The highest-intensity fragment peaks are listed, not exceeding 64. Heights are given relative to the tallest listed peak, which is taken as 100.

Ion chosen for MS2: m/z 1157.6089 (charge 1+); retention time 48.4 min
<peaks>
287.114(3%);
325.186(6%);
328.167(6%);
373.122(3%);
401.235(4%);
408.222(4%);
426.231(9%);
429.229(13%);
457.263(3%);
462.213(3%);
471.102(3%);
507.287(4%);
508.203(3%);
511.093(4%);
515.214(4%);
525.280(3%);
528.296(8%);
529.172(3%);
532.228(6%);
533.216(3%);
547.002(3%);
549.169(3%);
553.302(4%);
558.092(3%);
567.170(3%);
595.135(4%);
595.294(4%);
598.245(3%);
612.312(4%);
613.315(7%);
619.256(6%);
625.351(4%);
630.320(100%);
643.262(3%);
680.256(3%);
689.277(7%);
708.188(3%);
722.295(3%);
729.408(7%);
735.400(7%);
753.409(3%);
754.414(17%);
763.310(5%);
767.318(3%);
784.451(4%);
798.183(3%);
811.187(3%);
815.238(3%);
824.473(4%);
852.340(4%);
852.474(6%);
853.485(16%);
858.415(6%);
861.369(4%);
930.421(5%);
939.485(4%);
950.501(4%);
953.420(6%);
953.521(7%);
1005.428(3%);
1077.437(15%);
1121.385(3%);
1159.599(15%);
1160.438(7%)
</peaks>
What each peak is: y5 (630.32) | b4 (429.23) | internal PQVT (426.23) | b5 (528.30) | b7-H2O (735.40) | b9 (953.52) | y7 (858.42) | internal VPQ (325.19) | b8 (852.47) | y8-H2O (939.49) | y5-H2O (612.31) | a8 (824.47) | a4 (401.24) | b6 (625.35) | b7 (753.41)
Proposed peptides:
1. TVVEVPQVTW (99%)
PTMs: none
Formula: C54H84N12O16
Monoisotopic mass: 1156.6128 Da
Precursor error: -9.7 ppm
Matched intensity: 43%
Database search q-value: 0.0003
Source protein: Transitional endoplasmic reticulum ATPase (VCP, P55072)
Observed mass: 1156.602 Da
Order not fixed by the main ion series: T1-V3

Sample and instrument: The sample material stems from Homo sapiens. Pleural effusion cells lysed; HLA class I complexes immunoprecipitated with W6/32 on Protein A resin, eluted with 10% acetic acid, filtered through a 5 kDa cutoff; Evosep One Whisper 20 SPD, timsTOF Pro 2 DDA with iRT peptides. Sample details: material: pleural effusion cells; clinical group: epithelioid malignant pleural mesothelioma; extract: HLA class I peptides (W6/32 immunoprecipitation). Keep in mind that nobody digested this sample with a protease before measuring it. The peptides were measured on Bruker Daltonics timsTOF series.